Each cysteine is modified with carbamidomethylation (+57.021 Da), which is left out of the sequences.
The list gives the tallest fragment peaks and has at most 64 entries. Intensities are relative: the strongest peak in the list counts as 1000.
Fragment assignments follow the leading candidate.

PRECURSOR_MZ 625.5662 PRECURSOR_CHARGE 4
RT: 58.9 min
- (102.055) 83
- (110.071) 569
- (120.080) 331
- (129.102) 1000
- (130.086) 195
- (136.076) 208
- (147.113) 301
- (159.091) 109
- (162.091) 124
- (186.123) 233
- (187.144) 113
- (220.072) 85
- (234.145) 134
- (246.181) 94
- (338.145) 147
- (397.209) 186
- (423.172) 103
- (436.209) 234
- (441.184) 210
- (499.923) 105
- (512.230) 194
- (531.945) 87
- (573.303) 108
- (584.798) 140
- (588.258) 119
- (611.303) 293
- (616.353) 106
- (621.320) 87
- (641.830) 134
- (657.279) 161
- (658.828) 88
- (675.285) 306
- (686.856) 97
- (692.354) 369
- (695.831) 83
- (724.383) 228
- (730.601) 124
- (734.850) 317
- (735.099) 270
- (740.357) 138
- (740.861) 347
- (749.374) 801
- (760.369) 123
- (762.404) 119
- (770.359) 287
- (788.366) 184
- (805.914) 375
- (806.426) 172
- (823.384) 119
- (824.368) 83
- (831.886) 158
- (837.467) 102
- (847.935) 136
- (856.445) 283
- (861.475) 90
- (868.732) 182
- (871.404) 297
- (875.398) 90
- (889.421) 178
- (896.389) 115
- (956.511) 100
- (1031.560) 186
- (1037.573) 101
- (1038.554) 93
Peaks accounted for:
147.113 → y1 +K
234.145 → y2 +S
397.209 → y3 +Y
512.230 → y4 +D
611.303 → y5 +V
724.383 → y6 +L
837.467 → y7 +I
1031.560 → y9 +GH
584.798 → y10²⁺ +H
641.830 → y11²⁺ +N
692.354 → y12²⁺ +T
749.374 → y13²⁺ +N
499.923 → y13³⁺
805.914 → y14²⁺ +L
856.445 → y15²⁺ +T
956.511 → y17²⁺ +SL
441.184 → b3 +[Acetyl]-FNH
588.258 → b4 +F
675.285 → b5 +S
338.145 → b5²⁺
788.366 → b6 +L
889.421 → b7 +T
734.850 → b12²⁺
831.886 → b14²⁺ +GH
129.102 → y1-H2O
130.086 → y1-NH3
740.357 → y13-H2O²⁺
740.861 → y13-NH3²⁺
847.935 → y15-NH3²⁺
423.172 → b3-H2O
657.279 → b5-H2O
770.359 → b6-H2O
871.404 → b7-H2O
436.209 → b7-H2O²⁺
823.384 → b14-NH3²⁺
162.091 → a1
621.320 → precursor-NH3⁴⁺
110.071 → Imm-H
120.080 → Imm-F
136.076 → Imm-Y
Proposed peptide: [Acetyl]-FNHFSLTLNTNHGHILVDYSK 99%
Molecular formula: C114H167N31O33
Precursor mass error: +0.6 ppm
Protein match: Glucose-6-phosphate isomerase (GPI, P06744)
Organism: Homo sapiens

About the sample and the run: The material is from Homo sapiens. Proteins were subjected to digestion with trypsin. The fragmentation method was HCD.